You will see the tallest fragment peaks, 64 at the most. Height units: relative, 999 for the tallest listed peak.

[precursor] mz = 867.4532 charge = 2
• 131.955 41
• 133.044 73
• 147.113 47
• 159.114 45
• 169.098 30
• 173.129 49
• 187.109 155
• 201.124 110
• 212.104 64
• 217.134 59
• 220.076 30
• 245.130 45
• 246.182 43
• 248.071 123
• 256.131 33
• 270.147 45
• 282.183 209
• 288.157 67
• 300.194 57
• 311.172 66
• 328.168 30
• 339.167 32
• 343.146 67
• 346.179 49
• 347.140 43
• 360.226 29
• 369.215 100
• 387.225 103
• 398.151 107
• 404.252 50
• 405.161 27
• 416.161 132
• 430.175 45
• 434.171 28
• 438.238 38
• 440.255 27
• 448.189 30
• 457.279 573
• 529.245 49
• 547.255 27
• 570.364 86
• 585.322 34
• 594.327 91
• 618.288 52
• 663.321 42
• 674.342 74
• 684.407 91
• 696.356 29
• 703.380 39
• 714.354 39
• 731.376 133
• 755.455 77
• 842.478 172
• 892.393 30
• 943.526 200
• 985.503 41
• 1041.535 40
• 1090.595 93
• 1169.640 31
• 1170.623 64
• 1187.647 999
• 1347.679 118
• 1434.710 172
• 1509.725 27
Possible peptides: {"VSISC(+57.02)PFTSANLPNVK": 0.99}
Modifications: carbamidomethylation on C5 | Elemental formula: C76H124N20O24S | Precursor mass error: +5.8 ppm | Explained intensity: 81% | Cleavages seen: 13 of 15 | Protein: Polymeric immunoglobulin receptor (PIGR, A0A9L0T780) | Protein's organism: Equus caballus | Measured neutral mass: 1732.892 Da | Order taken from the database: V1-S2, S9-A10
Labelled peaks: y11 (1187.647), y4 (457.279), b3-H2O (282.183), y9 (943.526), y8 (842.478), y13 (1434.710), b2 (187.109), internal SC(+57.02) (248.071), y12 (1347.679), internal SI (201.124), b4 (387.225), b4-H2O (369.215), y10 (1090.595), y11²⁺ (594.327), y6 (684.407), y5 (570.364), y12²⁺ (674.342), imm C(cam) (133.044), internal SIS (288.157), internal PNV (311.172), internal PN (212.104), y11-NH3 (1170.623), internal PF-CO (217.134), b3 (300.194), internal PFTSAN (618.288), internal SI-CO (173.129), b5-H2O (529.245), internal PFT (346.179), y1 (147.113), a2 (159.114), internal PF (245.130), internal SIS-H2O (270.147), y2 (246.182), y11-H2O²⁺ (585.322), y11-H2O (1169.640), internal SC(+57.02)-CO (220.076), internal PFT-H2O (328.168), b2-H2O (169.098), internal SISC(+57.02) (448.189), y3 (360.226), b5 (547.255), internal C(+57.02)PF (405.161), y4-NH3 (440.255)

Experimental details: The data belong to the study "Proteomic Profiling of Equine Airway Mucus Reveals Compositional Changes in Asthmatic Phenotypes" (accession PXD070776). Sample origin: Equus caballus. The study asks how the protein composition of airway mucus changes in equine asthma. Mucus was isolated from bronchoalveolar lavage fluid of healthy horses and of horses with mild to moderate or severe asthma, mostly in technical triplicate, and quantified by label-free proteomics. Cleavage enzyme: trypsin. Data were collected with HCD fragmentation on Q Exactive HF.